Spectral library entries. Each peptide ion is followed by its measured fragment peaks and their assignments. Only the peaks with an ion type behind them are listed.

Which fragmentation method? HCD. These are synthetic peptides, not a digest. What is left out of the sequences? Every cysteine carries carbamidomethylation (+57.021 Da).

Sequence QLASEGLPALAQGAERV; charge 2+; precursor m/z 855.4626
214.1547[4%] [a2] 242.1499[9%] [b2] 274.1022[2%] [int. SEG] 274.1876[3%] [y2] 313.1868[6%] [b3] 345.1379[1%] [int. ASEG] 383.1931[2%] [b4-NH3] 400.2177[2%] [b4]
403.2317[3%] [y3] 506.2821[4%] [y10²⁺] 511.2491[3%] [b5-H2O] 512.2311[3%] [b5-NH3] 529.2628[7%] [b5] 531.2891[7%] [y5] 568.2759[2%] [b6-H2O] 569.2559[15%] [b6-NH3]
586.2809[5%] [b6] 659.3467[8%] [y6] 671.3717[5%] [a7] 681.3556[11%] [b7-H2O] 682.3434[12%] [b7-NH3] 699.3673[29%] [b7] 730.3834[14%] [y7] 734.8963[3%] [y15²⁺]
788.4060[2%] [b16-NH3²⁺] 796.4089[2%] [b8] 796.9170[4%] [b16²⁺] 843.4710[6%] [y8] 846.4575[68%] [p-H2O²⁺] 850.4316[1%] [b9-NH3] 867.4658[2%] [b9] 914.5164[2%] [y9]
963.5137[2%] [b10-NH3] 980.5381[4%] [b10] 1011.5587[100%] [y10] 1051.5753[2%] [b11] 1124.6350[5%] [y11] 1179.6410[2%] [b12] 1181.6628[17%] [y12] 1307.6986[1%] [b14]
1310.7092[5%] [y13] 1397.7402[9%] [y14] 1468.7719[8%] [y15]
Match confidence: near certain

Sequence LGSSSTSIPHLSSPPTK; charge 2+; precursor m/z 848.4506
129.1015[2%] [y1-H2O] 130.0856[2%] [y1-NH3] 147.1129[4%] [y1] 171.1131[6%] [b2] 235.1195[8%] [int. PH] 240.1341[4%] [b3-H2O] 258.1441[7%] [b3] 282.1449[2%] [int. SPP]
296.1595[3%] [int. PPT] 327.1666[5%] [b4-H2O] 345.2150[8%] [y3] 348.2019[3%] [int. IPH] 369.1774[2%] [int. SSPP] 424.2552[6%] [y4-H2O] 433.7394[2%] [y8²⁺] 435.2374[2%] [int. SIPH]
442.2661[61%] [y4] 482.2678[7%] [y9²⁺] 511.2914[2%] [y5-H2O] 515.2451[3%] [b6-H2O] 522.2672[7%] [int. PHLSS] 529.2993[11%] [y5] 592.2957[2%] [a7] 602.2780[8%] [b7-H2O]
616.3298[16%] [y6] 619.3168[3%] [int. PHLSSP] 620.2909[4%] [b7] 676.3655[2%] [y13²⁺] 705.3787[3%] [a8] 715.3632[4%] [b8-H2O] 729.4141[11%] [y7] 733.3745[2%] [b8]
763.3961[2%] [y15²⁺] 763.8914[2%] [y15²⁺ 13C] 791.9119[3%] [y16²⁺] 792.4089[3%] [y16²⁺ 13C] 839.4365[3%] [p-H2O²⁺] 866.4704[6%] [y8] 945.5164[8%] [y9-H2O] 963.5264[100%] [y9]
967.4828[2%] [b10] 1076.6108[8%] [y10] 1080.5557[3%] [b11] 1163.6415[10%] [y11] 1167.6111[2%] [b12] 1236.6273[3%] [b13-H2O] 1254.6205[4%] [b13] 1264.6868[6%] [y12]
1351.7200[4%] [y13] 1438.7706[2%] [y14]
Match confidence: near certain

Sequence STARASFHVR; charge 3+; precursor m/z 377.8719
110.0714[80%] [imm. H] 112.0869[6%] [imm. R-NH3] 120.0809[44%] [imm. F] 145.0971[8%] [int. TA-CO] 155.0812[4%] [int. TA-H2O] 158.0925[14%] [y1-NH3] 161.0916[15%] [a2] 171.0758[5%] [b2-H2O]
173.0923[9%] [int. TA] 175.1189[76%] [y1] 189.0863[10%] [b2] 206.1267[39%] [y3²⁺] 209.1387[5%] [int. HV-CO] 237.1345[6%] [int. HV] 257.1594[7%] [y2-NH3] 274.1870[55%] [y2]
285.1343[5%] [int. FH] 348.8611[7%] [y9³⁺] 394.2225[11%] [y3-NH3] 411.2460[52%] [y3] 416.2213[7%] [b4] 428.2329[14%] [y7-NH3²⁺] 436.7437[9%] [y7²⁺] 463.7517[15%] [y8-NH3²⁺]
472.2639[100%] [y8²⁺] 487.2600[10%] [b5] 513.7801[10%] [y9-H2O²⁺] 514.2801[16%] [y9-NH3²⁺] 522.7883[79%] [y9²⁺] 546.3013[13%] [a6] 556.2842[8%] [b6-H2O] 558.3162[12%] [y4]
574.2947[21%] [b6] 645.3439[14%] [y5] 693.3649[32%] [a7] 716.3863[27%] [y6] 721.3615[12%] [b7] 855.4546[4%] [y7-NH3]
Match confidence: near certain

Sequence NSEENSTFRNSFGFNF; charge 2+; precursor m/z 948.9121
120.0810[12%] [imm. F] 202.0821[20%] [b2] 205.0969[5%] [int. FG] 262.1185[14%] [y2-H2O] 263.1014[18%] [y2-NH3] 280.1287[77%] [y2] 313.1137[7%] [b3-H2O] 319.1400[15%] [int. GFN]
331.1247[14%] [b3] 427.1971[14%] [y3] 439.1989[6%] [int. SFGF] 460.1691[20%] [b4] 467.1957[12%] [y4-NH3] 484.2179[28%] [y4] 574.2045[11%] [b5] 631.2858[20%] [y5]
661.2449[11%] [b6] 718.3120[12%] [y6] 726.8098[5%] [b13-H2O²⁺] 727.3024[10%] [b13-NH3²⁺] 735.8156[12%] [b13²⁺] 744.2878[5%] [b7-H2O] 783.8422[7%] [y13²⁺] 800.3506[9%] [b14-H2O²⁺]
800.8374[19%] [b14-NH3²⁺] 809.3530[28%] [b14²⁺] 809.8489[33%] [b14²⁺ 13C] 832.3553[12%] [y7] 848.3678[11%] [y14²⁺] 848.8655[18%] [y14²⁺ 13C] 857.3602[7%] [b15-H2O²⁺] 857.8593[24%] [b15-NH3²⁺]
866.3708[37%] [b15²⁺] 866.8663[73%] [b15²⁺ 13C] 883.3862[8%] [y15-NH3²⁺] 891.3385[5%] [b8-H2O] 891.8857[5%] [y15²⁺] 892.3797[9%] [y15²⁺ 13C] 909.3674[8%] [b8] 939.9171[48%] [p-H2O²⁺]
940.4003[100%] [p-NH3²⁺] 971.4324[6%] [y8-NH3] 988.4686[18%] [y8] 1065.4575[22%] [b9] 1135.5293[11%] [y9] 1136.5332[13%] [y9 13C] 1179.4951[13%] [b10] 1236.5671[12%] [y10]
1266.5387[22%] [b11] 1323.6158[13%] [y11] 1396.5822[7%] [b12-NH3] 1413.6036[47%] [b12] 1420.6046[5%] [y12-NH3] 1437.6462[13%] [y12] 1470.6228[13%] [b13] 1566.6873[8%] [y13]
1600.6691[6%] [b14-NH3] 1617.6885[27%] [b14]
Match confidence: near certain

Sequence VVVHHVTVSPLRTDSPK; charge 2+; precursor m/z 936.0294
110.0715[97%] [imm. H] 129.1021[10%] [y1-H2O] 147.1129[10%] [y1] 171.1490[10%] [a2] 199.1443[30%] [b2] 209.1397[39%] [int. VH-CO] 226.1558[6%] [y2-H2O] 237.1343[33%] [int. VH]
244.1639[7%] [y2] 275.1248[35%] [int. HH] 298.2128[8%] [b3] 331.1984[10%] [y3] 336.2052[9%] [int. VVH] 374.1948[23%] [int. VHH] 407.2769[34%] [a4] 435.2693[47%] [b4]
473.2607[10%] [int. VVHH] 544.3361[45%] [a5] 572.3332[36%] [b5] 671.3991[13%] [b6] 718.8989[15%] [y13²⁺] 754.4257[8%] [b7-H2O] 778.9202[8%] [y14-NH3²⁺] 787.4232[10%] [y14²⁺]
896.4749[10%] [y8-NH3] 913.5095[26%] [y8] 983.5245[11%] [y9-NH3] 1000.5448[30%] [y9] 1099.6169[19%] [y10] 1182.6333[11%] [y11-H2O] 1183.6390[13%] [y11-NH3] 1200.6561[98%] [y11]
1281.7200[8%] [y12-H2O] 1282.7179[10%] [y12-NH3] 1299.7245[100%] [y12] 1418.7880[10%] [y13-H2O] 1419.7491[7%] [y13-NH3] 1436.7906[69%] [y13] 1540.8575[7%] [b14]
Match confidence: near certain